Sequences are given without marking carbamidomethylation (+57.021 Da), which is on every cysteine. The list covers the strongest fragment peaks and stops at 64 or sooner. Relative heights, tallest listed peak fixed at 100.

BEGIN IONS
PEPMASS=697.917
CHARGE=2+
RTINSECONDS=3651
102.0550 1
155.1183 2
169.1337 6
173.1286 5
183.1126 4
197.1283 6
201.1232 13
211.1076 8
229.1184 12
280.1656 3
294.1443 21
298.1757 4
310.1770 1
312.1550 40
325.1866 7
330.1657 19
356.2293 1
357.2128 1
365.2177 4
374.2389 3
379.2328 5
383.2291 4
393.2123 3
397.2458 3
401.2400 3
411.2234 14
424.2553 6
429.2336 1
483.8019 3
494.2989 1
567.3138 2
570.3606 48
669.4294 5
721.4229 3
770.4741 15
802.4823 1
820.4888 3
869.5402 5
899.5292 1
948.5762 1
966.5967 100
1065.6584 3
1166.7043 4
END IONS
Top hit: EVTVPVTVPVQVK
Probability correct: 99%
Other contenders: -
Molecular formula: C64H111N15O19
Explained intensity: 85%
Cleavages seen: 8 of 12
Protein match: DUF1479 domain protein (SMACR_09161, A0A8S8ZTB3)
Protein positions: 822-834
Taxon: Sordaria macrospora
Observed mass: 1393.819 Da
Order not fixed by the main ion series: E1-V2, P9-V10, Q11-K13
Fragment assignments: 374.2389 is y3 | 570.3606 is y5 | 669.4294 is y6 | 770.4741 is y7 | 869.5402 is y8 | 966.5967 is y9 | 483.8019 is y9^2 | 1065.6584 is y10 | 1166.7043 is y11 | 229.1184 is b2 | 330.1657 is b3 | 429.2336 is b4 | 356.2293 is y3-H2O | 357.2128 is y3-NH3 | 948.5762 is y9-H2O | 211.1076 is b2-H2O | 312.1550 is b3-H2O | 411.2234 is b4-H2O | 102.0550 is a1 | 201.1232 is a2 | 401.2400 is a4 | 169.1337 is internal VP-CO | 197.1283 is internal VP | 280.1656 is internal TVP-H2O | 298.1757 is internal TVP | 325.1866 is internal PVQ | 397.2458 is internal VTVP | 424.2553 is internal VPVQ | 494.2989 is internal PVTVP

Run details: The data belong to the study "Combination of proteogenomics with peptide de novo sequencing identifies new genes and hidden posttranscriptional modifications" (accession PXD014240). The biological material was derived from Sordaria macrospora. Proteolysis was carried out with trypsin.